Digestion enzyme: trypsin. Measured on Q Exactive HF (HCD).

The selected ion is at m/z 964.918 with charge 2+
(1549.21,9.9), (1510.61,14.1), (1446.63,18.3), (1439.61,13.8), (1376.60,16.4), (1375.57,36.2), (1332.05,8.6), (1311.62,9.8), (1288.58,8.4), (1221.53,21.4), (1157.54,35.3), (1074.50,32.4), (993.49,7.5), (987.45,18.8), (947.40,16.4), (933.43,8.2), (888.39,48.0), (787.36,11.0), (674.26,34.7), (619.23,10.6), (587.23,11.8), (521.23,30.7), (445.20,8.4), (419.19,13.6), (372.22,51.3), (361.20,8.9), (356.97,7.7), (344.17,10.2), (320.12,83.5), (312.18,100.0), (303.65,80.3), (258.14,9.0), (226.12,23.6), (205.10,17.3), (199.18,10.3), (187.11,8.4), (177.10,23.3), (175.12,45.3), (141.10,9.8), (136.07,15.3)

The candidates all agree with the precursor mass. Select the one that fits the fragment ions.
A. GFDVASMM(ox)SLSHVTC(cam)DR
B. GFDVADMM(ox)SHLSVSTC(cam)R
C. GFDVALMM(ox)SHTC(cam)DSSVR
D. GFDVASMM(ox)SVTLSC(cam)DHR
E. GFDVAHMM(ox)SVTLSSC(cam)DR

D (GFDVASMM(ox)SVTLSC(cam)DHR). b and y ions matched to peaks: 9 for A, 5 for B, 5 for C, 13 for D and 5 for E.

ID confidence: 98%
Fragment ions: 175.12 y1 | 177.10 a2 | 187.11 SV internal | 205.10 b2 | 258.14 VAS internal | 312.18 y2 | 320.12 b3 | 419.19 b4 | 587.23 y4 | 674.26 y5 | 787.36 y6 | 888.39 y7 | 987.45 y8 | 1074.50 y9 | 1157.54 y10-CH4SO | 1221.53 y10 | 1288.58 y11-CH4SO | 1439.61 y12